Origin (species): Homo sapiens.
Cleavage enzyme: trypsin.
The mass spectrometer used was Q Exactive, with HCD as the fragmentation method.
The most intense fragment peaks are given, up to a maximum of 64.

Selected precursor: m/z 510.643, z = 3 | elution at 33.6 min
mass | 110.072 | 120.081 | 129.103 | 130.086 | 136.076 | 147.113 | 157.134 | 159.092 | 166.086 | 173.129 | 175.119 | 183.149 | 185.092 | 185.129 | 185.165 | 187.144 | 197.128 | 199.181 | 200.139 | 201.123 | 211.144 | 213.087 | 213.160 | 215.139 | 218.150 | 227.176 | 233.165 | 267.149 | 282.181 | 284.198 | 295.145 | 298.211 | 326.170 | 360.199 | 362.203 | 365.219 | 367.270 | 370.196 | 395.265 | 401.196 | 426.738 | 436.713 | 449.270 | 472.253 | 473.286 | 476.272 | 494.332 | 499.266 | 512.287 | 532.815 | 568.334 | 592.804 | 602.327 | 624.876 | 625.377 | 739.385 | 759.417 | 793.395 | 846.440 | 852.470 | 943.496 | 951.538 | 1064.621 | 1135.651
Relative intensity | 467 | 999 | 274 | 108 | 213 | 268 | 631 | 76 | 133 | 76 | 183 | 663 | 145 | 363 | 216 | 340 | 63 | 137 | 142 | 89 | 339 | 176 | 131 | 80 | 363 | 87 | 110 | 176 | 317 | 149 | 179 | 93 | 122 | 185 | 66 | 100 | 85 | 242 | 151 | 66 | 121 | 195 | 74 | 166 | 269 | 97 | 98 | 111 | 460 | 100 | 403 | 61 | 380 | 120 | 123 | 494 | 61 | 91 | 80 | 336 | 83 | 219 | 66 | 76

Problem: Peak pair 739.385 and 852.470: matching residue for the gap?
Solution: The match is leucine or isoleucine (L/I): gap 113.085, residue mass 113.084.

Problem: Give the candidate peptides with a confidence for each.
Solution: ALPLALVLHELGAGR (confidence 0.99)

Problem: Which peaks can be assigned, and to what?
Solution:
110.072 immonium H
157.134 a2
175.119 y1
185.129 b2
282.181 b3
284.198 int. ALV
298.211 int. LAL
360.199 y4
367.270 a4
370.196 y7 2+
395.265 b4
426.738 y8 2+
449.270 y13 3+
473.286 y5
476.272 y9 2+
494.332 int. PLALV
532.815 y10 2+
568.334 y11 2+
602.327 y6
624.876 y12 2+
625.377 y12 2+ 13C
739.385 y7
852.470 y8
951.538 y9
1064.621 y10
1135.651 y11
Likely interfering peptide: DPILFPSFIHSQK, 3+, precursor 510.28. Ions: y1 147.113, b2 213.087, b3 326.170, y3 362.203, y4 499.266, y6 759.417, y8 943.496